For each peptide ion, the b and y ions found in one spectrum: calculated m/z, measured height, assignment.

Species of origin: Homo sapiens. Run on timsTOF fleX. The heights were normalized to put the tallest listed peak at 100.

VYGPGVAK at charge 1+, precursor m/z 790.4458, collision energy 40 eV
471.293 89 y5
474.235 49 b5
528.314 84 y6
573.303 60 b6
644.340 60 b7
691.377 100 y7

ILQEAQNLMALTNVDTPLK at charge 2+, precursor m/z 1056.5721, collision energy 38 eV
357.250 36 y3
458.297 12 y4
555.314 34 b5
573.324 47 y5
672.393 43 y6
797.415 67 b7
887.483 51 y8
910.499 73 b8
1041.540 28 b9
1071.604 100 y10
1202.645 26 y11
1225.661 81 b11
1326.709 45 b12
1429.772 64 y13

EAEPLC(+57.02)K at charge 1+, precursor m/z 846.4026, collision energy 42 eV
307.143 100 y2
420.228 52 y3
427.182 88 b4
540.266 83 b5
700.297 63 b6

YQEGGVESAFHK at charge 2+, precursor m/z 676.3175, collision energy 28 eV
292.129 84 b2
421.172 89 b3
535.215 41 b5
589.309 64 y5
634.283 100 b6
718.352 30 y6
931.463 66 y9
1060.506 41 y10
1068.463 41 b10